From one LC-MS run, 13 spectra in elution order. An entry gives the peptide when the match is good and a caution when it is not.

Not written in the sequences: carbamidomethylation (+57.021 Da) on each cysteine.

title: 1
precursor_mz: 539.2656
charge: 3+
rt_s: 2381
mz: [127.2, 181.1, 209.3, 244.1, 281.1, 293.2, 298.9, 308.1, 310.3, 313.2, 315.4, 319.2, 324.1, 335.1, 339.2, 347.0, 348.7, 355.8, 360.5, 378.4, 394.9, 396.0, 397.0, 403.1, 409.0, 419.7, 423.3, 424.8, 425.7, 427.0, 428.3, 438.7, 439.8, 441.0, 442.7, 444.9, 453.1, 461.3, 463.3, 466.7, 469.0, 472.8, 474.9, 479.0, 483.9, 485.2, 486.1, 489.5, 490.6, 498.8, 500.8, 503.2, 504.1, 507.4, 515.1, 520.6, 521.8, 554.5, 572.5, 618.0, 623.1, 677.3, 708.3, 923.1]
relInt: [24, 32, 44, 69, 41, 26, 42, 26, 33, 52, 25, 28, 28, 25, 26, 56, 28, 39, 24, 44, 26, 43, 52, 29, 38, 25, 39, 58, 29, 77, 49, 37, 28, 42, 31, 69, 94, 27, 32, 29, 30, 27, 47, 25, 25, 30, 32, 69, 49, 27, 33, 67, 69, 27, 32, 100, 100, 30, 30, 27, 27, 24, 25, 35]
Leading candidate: HAVSNNNSDTSQTLK [99%]
Formula: C64H106N22O27
Mass error: +9.4 ppm
Explained peaks: 181.1 is a2; 308.1 is b3; 339.2 is y6++; 397.0 is y7++; 461.3 is b9-H2O++; 489.5 is y4; 520.6 is b10++; 554.5 is y10++; 623.1 is b6; 677.3 is y6

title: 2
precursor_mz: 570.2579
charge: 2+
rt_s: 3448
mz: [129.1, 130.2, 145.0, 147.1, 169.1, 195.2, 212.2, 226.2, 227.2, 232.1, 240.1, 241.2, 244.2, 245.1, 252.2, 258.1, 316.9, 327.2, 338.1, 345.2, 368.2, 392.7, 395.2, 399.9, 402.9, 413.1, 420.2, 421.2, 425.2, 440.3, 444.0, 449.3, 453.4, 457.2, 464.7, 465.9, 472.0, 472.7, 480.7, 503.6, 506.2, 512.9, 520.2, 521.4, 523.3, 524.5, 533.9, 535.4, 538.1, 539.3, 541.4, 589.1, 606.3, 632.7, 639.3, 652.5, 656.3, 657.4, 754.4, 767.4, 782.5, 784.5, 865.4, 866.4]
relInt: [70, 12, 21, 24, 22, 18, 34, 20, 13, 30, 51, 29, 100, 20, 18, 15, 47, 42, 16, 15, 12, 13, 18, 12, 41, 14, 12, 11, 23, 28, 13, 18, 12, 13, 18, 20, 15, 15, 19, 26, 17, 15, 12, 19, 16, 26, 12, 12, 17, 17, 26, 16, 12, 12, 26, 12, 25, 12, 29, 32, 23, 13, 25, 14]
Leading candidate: EQQDTLT(ph)PK [98%]
Formula: C44H75N12O21P
Mass error: +9.2 ppm
Explained peaks: 129.1 is y1-H2O; 147.1 is y1; 226.2 is y2-H2O; 240.1 is b2-H2O; 244.2 is y2; 258.1 is b2; 327.2 is y3-H3PO4; 368.2 is b3-H2O; 425.2 is y3; 440.3 is y4-H3PO4; 520.2 is y4-H2O; 521.4 is prec-H3PO4++; 538.1 is y4; 541.4 is y5-H3PO4; 639.3 is y5; 656.3 is y6-H3PO4; 657.4 is y6-H3PO4 M+1; 754.4 is y6; 784.5 is y7-H3PO4; 865.4 is y7-NH3; 866.4 is y7-NH3 M+1

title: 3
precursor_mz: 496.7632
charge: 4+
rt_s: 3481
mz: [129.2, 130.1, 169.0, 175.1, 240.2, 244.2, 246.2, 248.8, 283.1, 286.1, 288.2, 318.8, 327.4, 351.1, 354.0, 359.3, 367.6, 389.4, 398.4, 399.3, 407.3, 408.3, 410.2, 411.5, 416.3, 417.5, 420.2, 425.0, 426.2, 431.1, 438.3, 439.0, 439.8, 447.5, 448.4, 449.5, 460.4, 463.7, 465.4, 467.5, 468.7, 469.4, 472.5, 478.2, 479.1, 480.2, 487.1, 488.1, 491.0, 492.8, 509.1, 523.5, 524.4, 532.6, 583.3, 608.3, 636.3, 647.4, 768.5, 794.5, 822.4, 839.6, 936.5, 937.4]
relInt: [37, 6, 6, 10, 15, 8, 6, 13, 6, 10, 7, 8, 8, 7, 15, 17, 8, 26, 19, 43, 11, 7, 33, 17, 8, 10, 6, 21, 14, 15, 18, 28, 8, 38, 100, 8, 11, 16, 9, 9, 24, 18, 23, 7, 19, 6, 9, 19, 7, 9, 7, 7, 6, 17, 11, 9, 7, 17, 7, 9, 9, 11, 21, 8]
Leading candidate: RLGT(ph)PESVKPANASHAIR [98%]
Formula: C81H139N28O28P
Mass error: +9.3 ppm
Explained peaks: 129.2 is a1; 175.1 is y1; 248.8 is y4++; 288.2 is y2; 318.8 is b6-H3PO4++; 327.4 is b3; 359.3 is y3; 367.6 is b6++; 410.2 is b4-H3PO4; 420.2 is y8++; 468.7 is y9++; 472.5 is prec-H3PO4++++; 583.3 is y5; 768.5 is y7; 822.4 is b8-H3PO4 or y8-NH3; 839.6 is y8; 936.5 is y9; 937.4 is y9 M+1

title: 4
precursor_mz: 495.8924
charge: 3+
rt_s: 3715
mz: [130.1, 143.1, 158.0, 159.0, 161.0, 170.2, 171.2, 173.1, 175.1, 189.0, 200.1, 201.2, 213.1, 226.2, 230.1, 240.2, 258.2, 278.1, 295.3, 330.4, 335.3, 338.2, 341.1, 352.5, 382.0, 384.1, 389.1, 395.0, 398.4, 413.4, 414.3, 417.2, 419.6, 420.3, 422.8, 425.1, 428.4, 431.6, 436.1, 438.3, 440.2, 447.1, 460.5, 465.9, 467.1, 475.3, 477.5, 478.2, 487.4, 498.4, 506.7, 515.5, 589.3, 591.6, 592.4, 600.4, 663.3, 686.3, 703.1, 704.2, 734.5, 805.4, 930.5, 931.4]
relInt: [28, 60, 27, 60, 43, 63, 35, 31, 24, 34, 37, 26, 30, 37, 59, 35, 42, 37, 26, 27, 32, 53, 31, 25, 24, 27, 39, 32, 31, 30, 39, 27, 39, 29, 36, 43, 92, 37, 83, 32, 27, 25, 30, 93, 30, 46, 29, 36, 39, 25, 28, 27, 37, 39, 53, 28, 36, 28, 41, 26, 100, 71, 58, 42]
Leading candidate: STS(ph)TVNLNNHYR [70%]; else STST(ph)VNLNNHYR [20%]; else ST(ph)STVNLNNHYR [5%]
Explained peaks, taking the likeliest candidate: 161.0 is a2; 175.1 is y1; 189.0 is b2; 258.2 is b3-H3PO4; 295.3 is y4++; 338.2 is y2; 352.5 is y5++; 440.2 is b8-H2O++ or b4-NH3; 465.9 is y7++; 475.3 is y3; 515.5 is y8++; 589.3 is y4; 600.4 is y10-H3PO4++; 686.3 is y5-NH3; 703.1 is y5; 930.5 is y7; 931.4 is y7 M+1

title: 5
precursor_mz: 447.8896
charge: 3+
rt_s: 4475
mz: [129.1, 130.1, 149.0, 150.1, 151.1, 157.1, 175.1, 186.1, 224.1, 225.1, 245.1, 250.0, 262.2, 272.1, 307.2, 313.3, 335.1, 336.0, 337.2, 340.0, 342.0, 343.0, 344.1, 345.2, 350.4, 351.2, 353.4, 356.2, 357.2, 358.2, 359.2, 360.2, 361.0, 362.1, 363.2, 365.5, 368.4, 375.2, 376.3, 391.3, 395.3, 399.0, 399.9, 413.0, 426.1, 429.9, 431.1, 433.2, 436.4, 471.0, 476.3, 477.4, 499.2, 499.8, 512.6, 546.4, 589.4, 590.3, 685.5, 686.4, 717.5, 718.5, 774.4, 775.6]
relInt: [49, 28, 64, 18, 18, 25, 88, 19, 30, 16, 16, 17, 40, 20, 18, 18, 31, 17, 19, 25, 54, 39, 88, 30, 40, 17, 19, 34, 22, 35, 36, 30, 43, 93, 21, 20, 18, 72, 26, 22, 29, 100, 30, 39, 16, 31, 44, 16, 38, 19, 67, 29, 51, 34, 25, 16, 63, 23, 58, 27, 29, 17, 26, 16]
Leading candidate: DSTS(ph)PGKLTLSR [45%]; else DS(ph)TSPGKLTLSR [35%]; else DST(ph)SPGKLTLSR [20%]
Explained peaks, taking the likeliest candidate: 157.1 is y1-H2O; 175.1 is y1; 245.1 is y2-NH3; 262.2 is y2; 313.3 is b6++; 359.2 is y6++; 375.2 is y3; 376.3 is y3 M+1; 436.4 is y8++; 476.3 is y4; 477.4 is y4 M+1; 589.4 is y5; 590.3 is y5 M+1; 717.5 is y6; 718.5 is y6 M+1; 774.4 is y7; 775.6 is y7 M+1

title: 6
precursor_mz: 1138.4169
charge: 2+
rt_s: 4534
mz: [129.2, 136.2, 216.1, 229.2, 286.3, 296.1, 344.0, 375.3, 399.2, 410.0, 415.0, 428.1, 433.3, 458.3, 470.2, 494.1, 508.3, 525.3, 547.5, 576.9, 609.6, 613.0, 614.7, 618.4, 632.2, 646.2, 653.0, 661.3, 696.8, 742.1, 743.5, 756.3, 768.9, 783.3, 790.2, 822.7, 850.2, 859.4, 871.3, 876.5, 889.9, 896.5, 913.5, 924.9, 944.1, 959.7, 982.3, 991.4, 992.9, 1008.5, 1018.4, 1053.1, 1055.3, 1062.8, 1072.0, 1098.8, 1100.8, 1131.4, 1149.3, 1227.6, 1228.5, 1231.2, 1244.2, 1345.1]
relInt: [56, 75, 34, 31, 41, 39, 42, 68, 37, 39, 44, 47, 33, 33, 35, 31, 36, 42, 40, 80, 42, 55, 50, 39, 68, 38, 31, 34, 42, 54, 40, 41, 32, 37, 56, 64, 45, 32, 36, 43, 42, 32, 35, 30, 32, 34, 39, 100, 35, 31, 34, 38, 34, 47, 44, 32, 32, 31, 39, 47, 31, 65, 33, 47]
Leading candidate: VEDAEY(ph)ES(ph)SDDEDEKLDK [35%]; else VEDAEY(ph)ESS(ph)DDEDEKLDK [25%]; else VEDAEYES(ph)S(ph)DDEDEKLDK [25%]
Explained peaks, taking the likeliest candidate: 229.2 is b2; 344.0 is b3; 375.3 is y3; 415.0 is b4; 632.2 is y5; 876.5 is y7; 991.4 is y8

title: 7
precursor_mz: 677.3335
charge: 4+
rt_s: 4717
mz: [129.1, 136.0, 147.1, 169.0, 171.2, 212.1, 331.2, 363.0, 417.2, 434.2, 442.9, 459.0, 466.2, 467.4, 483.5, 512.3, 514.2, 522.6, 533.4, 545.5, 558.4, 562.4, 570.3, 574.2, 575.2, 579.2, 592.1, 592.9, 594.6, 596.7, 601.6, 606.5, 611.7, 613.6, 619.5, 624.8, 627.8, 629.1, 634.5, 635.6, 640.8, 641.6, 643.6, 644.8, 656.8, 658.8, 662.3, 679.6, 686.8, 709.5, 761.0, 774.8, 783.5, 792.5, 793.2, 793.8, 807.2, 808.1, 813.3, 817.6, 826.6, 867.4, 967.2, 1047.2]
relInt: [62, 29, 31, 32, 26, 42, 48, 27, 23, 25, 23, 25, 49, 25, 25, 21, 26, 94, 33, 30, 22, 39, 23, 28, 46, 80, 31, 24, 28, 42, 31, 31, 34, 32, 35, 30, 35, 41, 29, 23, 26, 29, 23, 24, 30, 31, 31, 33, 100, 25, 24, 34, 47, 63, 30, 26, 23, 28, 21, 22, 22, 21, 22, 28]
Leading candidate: PNTHTQHVQISEPNPVNTLST(ph)PSK [85%]; else PNTHTQHVQISEPNPVNTLS(ph)TPSK [10%]
Formula: C112H181N34O42P
Mass error: +8.8 ppm
Explained peaks, taking the likeliest candidate: 129.1 is y1-H2O; 147.1 is y1; 212.1 is b2; 331.2 is y3; 512.3 is y4; 562.4 is y10++; 686.8 is b12++; 783.5 is y15-H3PO4++ or b14-H2O++; 792.5 is b14++; 813.3 is y7

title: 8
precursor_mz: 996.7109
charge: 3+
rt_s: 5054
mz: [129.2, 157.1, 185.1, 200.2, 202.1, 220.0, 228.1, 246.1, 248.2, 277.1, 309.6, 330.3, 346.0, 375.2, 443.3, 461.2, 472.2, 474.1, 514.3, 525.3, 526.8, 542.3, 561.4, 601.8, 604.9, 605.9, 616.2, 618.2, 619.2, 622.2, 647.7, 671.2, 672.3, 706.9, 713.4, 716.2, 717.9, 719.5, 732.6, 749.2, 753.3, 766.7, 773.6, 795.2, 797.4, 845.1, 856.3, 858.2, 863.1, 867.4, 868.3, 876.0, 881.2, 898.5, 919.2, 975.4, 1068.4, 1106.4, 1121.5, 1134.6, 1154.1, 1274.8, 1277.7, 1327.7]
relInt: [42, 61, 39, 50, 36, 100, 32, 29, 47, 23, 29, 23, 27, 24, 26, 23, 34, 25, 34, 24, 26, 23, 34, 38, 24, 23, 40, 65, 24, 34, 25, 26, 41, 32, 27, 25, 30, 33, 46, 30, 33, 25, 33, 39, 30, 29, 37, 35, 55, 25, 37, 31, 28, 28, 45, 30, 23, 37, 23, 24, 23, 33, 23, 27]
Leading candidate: CSPS(ph)FEQYDNDDTEDDAGEDKDEVK [50%]; else CSPSFEQYDNDDT(ph)EDDAGEDKDEVK [25%]; else CSPSFEQY(ph)DNDDTEDDAGEDKDEVK [10%]; else CS(ph)PSFEQYDNDDTEDDAGEDKDEVK [5%]
Explained peaks, taking the likeliest candidate: 220.0 is a2; 228.1 is y2-H2O; 246.1 is y2; 309.6 is y5++; 330.3 is b5++; 375.2 is y3; 618.2 is y5; 619.2 is y5 M+1; 716.2 is y6-NH3; 919.2 is y8

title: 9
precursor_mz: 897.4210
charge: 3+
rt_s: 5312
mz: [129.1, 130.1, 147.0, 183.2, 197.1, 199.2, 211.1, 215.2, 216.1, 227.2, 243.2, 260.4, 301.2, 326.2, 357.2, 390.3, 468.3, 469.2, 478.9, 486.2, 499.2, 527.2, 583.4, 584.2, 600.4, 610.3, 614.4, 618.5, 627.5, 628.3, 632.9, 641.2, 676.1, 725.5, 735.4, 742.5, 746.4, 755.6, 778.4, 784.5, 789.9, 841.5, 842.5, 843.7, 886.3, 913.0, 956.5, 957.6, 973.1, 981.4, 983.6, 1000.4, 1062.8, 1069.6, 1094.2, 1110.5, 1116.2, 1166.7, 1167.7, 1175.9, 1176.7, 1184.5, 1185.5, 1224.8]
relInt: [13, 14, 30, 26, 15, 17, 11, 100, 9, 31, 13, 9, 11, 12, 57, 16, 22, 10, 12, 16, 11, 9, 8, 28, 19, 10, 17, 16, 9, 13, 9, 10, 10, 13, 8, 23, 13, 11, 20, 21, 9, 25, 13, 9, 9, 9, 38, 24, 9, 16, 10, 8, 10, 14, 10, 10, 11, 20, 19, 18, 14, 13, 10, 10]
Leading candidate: ELPEYHTEENDS(ph)PIDVQKEPIK [70%]; else ELPEYHT(ph)EENDSPIDVQKEPIK [25%]
Explained peaks, taking the likeliest candidate: 129.1 is y1-H2O; 130.1 is y1-NH3; 147.0 is y1; 215.2 is a2; 243.2 is b2 or y2-NH3; 357.2 is y3; 468.3 is y4-H2O; 478.9 is y8++; 486.2 is y4; 614.4 is y5; 618.5 is y11-H3PO4++; 676.1 is y12-H3PO4++; 742.5 is y6; 841.5 is y7; 842.5 is y7 M+1; 956.5 is y8; 957.6 is y8 M+1; 981.4 is b8-H2O; 1069.6 is y9; 1110.5 is b9-H2O; 1166.7 is y10; 1224.8 is y20++

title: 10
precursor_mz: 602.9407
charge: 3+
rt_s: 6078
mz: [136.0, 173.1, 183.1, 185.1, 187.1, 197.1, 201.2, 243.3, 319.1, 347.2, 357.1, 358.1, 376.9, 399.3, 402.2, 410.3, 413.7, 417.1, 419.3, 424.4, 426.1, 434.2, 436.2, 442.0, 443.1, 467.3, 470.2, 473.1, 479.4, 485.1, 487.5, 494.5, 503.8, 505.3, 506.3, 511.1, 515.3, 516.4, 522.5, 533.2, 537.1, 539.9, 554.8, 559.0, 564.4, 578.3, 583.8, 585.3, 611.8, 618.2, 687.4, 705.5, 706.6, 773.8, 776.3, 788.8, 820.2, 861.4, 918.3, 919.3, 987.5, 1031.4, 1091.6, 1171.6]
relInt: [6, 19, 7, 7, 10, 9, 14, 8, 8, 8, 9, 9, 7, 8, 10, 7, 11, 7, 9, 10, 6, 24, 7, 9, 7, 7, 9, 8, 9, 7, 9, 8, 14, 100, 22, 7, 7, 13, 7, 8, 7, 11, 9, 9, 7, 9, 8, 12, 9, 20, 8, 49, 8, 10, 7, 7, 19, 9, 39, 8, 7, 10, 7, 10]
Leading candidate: KNDT(ph)YTDLASIASGRD [65%]; else KNDTYT(ph)DLASIASGRD [15%]; else KNDTY(ph)TDLASIASGRD [15%]
Explained peaks, taking the likeliest candidate: 136.0 is imm Y; 243.3 is b2; 347.2 is y3; 358.1 is b3; 402.2 is b6++; 417.1 is y4-NH3; 434.2 is y4; 467.3 is b8-H3PO4++; 505.3 is y5; 506.3 is y5 M+1; 516.4 is b8++; 559.0 is b15+++; 618.2 is y6; 687.4 is b12++ or y7-H2O; 705.5 is y7; 706.6 is y7 M+1; 776.3 is y8; 788.8 is b15-H3PO4++; 820.2 is b7-H3PO4; 918.3 is b7; 919.3 is b7 M+1; 987.5 is y10-NH3; 1031.4 is b8; 1091.6 is b10-H3PO4

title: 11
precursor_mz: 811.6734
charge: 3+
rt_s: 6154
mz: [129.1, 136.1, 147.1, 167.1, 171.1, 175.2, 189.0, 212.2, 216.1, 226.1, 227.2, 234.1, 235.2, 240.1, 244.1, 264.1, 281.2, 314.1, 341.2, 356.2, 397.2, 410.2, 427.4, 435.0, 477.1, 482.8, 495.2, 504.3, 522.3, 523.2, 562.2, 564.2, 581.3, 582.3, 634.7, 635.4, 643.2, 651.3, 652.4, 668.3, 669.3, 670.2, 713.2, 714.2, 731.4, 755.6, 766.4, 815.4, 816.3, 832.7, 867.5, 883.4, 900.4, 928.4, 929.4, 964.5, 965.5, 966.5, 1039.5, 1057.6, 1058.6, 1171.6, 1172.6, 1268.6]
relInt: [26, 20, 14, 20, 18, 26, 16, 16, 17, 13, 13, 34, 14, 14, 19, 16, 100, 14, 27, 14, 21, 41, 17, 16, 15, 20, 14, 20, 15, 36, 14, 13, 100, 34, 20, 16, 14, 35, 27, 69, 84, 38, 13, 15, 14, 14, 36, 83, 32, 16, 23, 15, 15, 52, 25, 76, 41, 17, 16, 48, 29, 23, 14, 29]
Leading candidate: GSDKDNNS(ph)VEDNNPTDFLTDR [80%]; else GS(ph)DKDNNSVEDNNPTDFLTDR [5%]
Explained peaks, taking the likeliest candidate: 175.2 is y1; 482.8 is y8++; 504.3 is y4; 564.2 is b10++; 651.3 is y5; 669.3 is b12-H2O++; 713.2 is b7-H2O; 714.2 is b7-NH3; 731.4 is b7; 766.4 is y6; 867.5 is y7; 964.5 is y8

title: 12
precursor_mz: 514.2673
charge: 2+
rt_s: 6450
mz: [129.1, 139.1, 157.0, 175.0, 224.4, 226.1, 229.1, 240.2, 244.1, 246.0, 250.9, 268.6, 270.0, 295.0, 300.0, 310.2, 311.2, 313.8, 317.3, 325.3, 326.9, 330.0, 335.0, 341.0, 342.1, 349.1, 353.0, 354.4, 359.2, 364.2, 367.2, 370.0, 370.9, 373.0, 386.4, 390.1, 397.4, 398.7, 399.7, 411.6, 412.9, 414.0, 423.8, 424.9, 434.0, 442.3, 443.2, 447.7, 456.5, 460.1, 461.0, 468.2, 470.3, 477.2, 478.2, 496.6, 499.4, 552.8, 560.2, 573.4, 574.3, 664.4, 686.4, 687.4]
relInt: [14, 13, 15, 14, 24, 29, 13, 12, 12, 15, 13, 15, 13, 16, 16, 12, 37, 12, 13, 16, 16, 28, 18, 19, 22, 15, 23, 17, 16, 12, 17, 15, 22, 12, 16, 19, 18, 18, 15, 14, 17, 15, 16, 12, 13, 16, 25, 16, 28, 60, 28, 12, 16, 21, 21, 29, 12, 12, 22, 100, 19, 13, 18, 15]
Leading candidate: S(ph)SSILTLAR [50%]; else SS(ph)SILTLAR [45%]
Explained peaks, taking the likeliest candidate: 175.0 is y1; 244.1 is b3-H3PO4; 246.0 is y2; 342.1 is b3; 359.2 is y3; 460.1 is y4; 470.3 is b5-H3PO4; 573.4 is y5; 574.3 is y5 M+1; 686.4 is y6

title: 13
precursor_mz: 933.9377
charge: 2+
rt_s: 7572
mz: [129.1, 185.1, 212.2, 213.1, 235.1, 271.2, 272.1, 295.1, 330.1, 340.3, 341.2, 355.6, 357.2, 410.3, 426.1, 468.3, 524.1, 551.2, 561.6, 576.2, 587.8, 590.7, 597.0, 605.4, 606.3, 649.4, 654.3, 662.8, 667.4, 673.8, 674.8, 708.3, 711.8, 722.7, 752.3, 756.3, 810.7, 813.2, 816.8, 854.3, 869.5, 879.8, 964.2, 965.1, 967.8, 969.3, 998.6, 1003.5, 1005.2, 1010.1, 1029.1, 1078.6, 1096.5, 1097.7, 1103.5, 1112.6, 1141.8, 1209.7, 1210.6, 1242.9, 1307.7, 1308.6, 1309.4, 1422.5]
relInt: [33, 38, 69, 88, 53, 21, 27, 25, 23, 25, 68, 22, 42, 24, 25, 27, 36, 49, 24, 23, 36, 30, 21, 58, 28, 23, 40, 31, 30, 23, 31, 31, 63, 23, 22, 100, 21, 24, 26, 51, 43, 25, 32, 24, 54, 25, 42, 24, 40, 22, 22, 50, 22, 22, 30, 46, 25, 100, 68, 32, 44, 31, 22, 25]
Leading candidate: FSIPDPNEISQDS(ph)PLK [99%]
Formula: C79H124N19O31P
Mass error: +8.6 ppm
Explained peaks: 129.1 is y1-H2O; 235.1 is b2; 330.1 is b3-H2O; 340.3 is y3-NH3; 357.2 is y3; 524.1 is y4; 597.0 is y10-H2O++; 654.3 is y11++; 662.8 is y12-H3PO4++; 756.3 is y7-H3PO4; 816.8 is y14++; 854.3 is y7; 869.5 is y8-H3PO4; 998.6 is y9-H3PO4; 1096.5 is y9; 1112.6 is y10-H3PO4; 1209.7 is y11-H3PO4; 1307.7 is y11; 1308.6 is y11 M+1; 1422.5 is y12

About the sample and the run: Source species: Saccharomyces cerevisiae. Proteins reduced/alkylated (TCEP, iodoacetamide), digested with LysC then trypsin, C18 desalted, phosphopeptides enriched with Ti(IV)-IMAC (flow-through kept for total protein); label-free LC-MS/MS on Orbitrap Fusion Lumos. Peptides were produced with trypsin as the protease. Measurements were performed with Orbitrap Fusion Lumos as the instrument. Fragment masses are of low resolution, good to about 0.5 m/z.